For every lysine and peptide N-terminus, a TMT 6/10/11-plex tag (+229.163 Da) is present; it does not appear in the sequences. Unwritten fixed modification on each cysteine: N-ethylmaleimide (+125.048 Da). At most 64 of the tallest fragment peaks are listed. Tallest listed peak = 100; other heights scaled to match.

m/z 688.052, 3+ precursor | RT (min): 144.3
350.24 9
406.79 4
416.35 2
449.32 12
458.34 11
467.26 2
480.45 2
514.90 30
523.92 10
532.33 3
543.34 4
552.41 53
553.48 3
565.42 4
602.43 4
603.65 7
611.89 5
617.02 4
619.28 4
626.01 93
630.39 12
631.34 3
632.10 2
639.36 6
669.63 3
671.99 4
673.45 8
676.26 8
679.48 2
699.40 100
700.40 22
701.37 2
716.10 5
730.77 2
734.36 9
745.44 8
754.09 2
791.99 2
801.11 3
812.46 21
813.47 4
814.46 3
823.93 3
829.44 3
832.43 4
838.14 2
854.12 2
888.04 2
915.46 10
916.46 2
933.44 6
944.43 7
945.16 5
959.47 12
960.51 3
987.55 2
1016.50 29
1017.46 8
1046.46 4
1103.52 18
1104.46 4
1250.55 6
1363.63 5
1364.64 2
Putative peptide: FGPVDSTLGFLPWQIR (confidence 99%)
Mods: only the fixed ones
Formula: C96[13C]4H149N22[15N]O24
Calculated mass: 2061.1250 Da
Share of listed intensity explained: 81%
From protein: Dehydrodolichyl diphosphate synthase complex subunit Nus1 (Nus1, Q99LJ8)
Position in protein: 248-263
Taxon: Mus musculus
Measured neutral mass: 2061.134 Da
Peak identities:
350.24 9 y5^2
406.79 4 y6^2
416.35 2 unassigned
449.32 12 unassigned
458.34 11 unassigned
467.26 2 unassigned
480.45 2 unassigned
514.90 30 b8-H2O^2
523.92 10 b8^2
532.33 3 unassigned
543.34 4 b9-H2O^2
552.41 53 b9^2
553.48 3 unassigned
565.42 4 y9^2
602.43 4 unassigned
603.65 7 unassigned
611.89 5 unassigned
617.02 4 unassigned
619.28 4 unassigned
626.01 93 b10^2
630.39 12 b4
631.34 3 b4 M+1
632.10 2 unassigned
639.36 6 unassigned
669.63 3 unassigned
671.99 4 unassigned
673.45 8 b11-H2O^2
676.26 8 unassigned
679.48 2 unassigned
699.40 100 y5
700.40 22 y5 M+1
701.37 2 unassigned
716.10 5 unassigned
730.77 2 unassigned
734.36 9 unassigned
745.44 8 b5
754.09 2 unassigned
791.99 2 unassigned
801.11 3 unassigned
812.46 21 y6
813.47 4 y6 M+1
814.46 3 unassigned
823.93 3 b13^2
829.44 3 unassigned
832.43 4 b6
838.14 2 unassigned
854.12 2 unassigned
888.04 2 b14^2
915.46 10 b7-H2O
916.46 2 b7-H2O M+1
933.44 6 b7
944.43 7 b15^2
945.16 5 unassigned
959.47 12 y7
960.51 3 y7 M+1
987.55 2 unassigned
1016.50 29 y8
1017.46 8 y8 M+1
1046.46 4 b8
1103.52 18 b9
1104.46 4 b9 M+1
1250.55 6 b10
1363.63 5 b11
1364.64 2 b11 M+1

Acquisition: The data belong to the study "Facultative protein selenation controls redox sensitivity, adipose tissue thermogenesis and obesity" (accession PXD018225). Organism(s): Mus musculus. Proteolytic enzyme: trypsin. Precursors were fragmented using CID; instrument: LTQ Orbitrap Velos. Low-resolution MS/MS; allow 0.5 m/z on fragment masses.